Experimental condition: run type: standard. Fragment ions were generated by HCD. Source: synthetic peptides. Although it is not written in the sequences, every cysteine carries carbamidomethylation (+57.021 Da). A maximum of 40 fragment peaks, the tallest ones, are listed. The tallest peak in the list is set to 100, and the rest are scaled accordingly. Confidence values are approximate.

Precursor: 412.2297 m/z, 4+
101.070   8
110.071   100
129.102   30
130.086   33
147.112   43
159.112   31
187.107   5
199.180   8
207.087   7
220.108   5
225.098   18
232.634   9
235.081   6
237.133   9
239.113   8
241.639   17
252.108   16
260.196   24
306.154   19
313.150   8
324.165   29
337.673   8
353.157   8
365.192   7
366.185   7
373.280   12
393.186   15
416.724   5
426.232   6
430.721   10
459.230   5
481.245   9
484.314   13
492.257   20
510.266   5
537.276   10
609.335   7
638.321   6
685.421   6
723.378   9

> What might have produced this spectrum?
SVHSVVNHTPSQLLK
How sure: 99%

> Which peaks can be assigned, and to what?
110.071 = immonium H; 147.112 = y1; 130.086 = y1-NH3; 159.112 = a2; 129.102 = y1-H2O; 324.165 = b3; 260.196 = y2; 492.257 = b5-H2O; 306.154 = b3-H2O; 225.098 = internal HS; 252.108 = internal NH; 393.186 = b4-H2O; 484.314 = y4-NH3; 373.280 = y3; 430.721 = b8++; 237.133 = internal VH; 723.378 = b7; 481.245 = b9++; 313.150 = internal PSQ; 239.113 = internal HT; 101.070 = immonium Q; 353.157 = internal NHT; 609.335 = b6; 207.087 = internal HS-H2O; 426.232 = internal PSQL; 685.421 = y6; 510.266 = b5; 187.107 = b2

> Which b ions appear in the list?
b2, b3, b5, b6, b7, b8 and b9.

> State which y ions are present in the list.
y1, y2, y3 and y6.

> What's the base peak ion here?
For m/z 110.071, the assignment is immonium H: the immonium ion of histidine.